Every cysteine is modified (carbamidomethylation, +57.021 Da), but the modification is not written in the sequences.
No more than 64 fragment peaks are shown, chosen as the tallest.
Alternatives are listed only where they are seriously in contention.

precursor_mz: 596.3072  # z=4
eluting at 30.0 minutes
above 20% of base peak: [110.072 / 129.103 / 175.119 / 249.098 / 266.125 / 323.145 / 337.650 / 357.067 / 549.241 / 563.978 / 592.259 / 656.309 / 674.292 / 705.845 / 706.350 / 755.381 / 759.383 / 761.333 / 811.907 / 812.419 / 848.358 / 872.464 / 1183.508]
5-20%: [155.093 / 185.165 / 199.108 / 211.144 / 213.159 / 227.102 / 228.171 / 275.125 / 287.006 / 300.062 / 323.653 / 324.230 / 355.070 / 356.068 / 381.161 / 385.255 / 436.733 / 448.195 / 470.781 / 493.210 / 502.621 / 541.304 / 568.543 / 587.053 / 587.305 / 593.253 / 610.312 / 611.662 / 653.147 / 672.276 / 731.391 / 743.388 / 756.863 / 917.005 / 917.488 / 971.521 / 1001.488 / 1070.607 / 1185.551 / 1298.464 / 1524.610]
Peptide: HQGPEPLLVVKPTHSSPEGGCR
Probability correct: 0.90
Modified residues: only the fixed ones
Formula: C102H164N32O32S
Explained intensity: 45%
Cleavages seen: 9 of 21
Order not fixed by the main ion series: H1-Q2, P4-E5, K11-C21
Annotation:
immonium H: 110.072
y_1: 175.119
internal-LV-CO: 185.165
internal-PT: 199.108
internal-PL: 211.144
internal-LV: 213.159
internal-PE: 227.102
internal-VK: 228.171
b_2-NH3: 249.098
b_2: 266.125
b_5²⁺: 275.125
b_3: 323.145
b_6²⁺: 323.653
internal-PLL: 324.230
b_8²⁺: 436.733
b_5: 549.241
y_13²⁺: 706.350
b_7: 759.383
y_15²⁺: 812.419
b_8: 872.464
y_17²⁺: 917.488
b_9: 971.521
b_10: 1070.607

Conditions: The sample material stems from Homo sapiens. The peptides come from proteins digested with trypsin. Ions fragmented via HCD.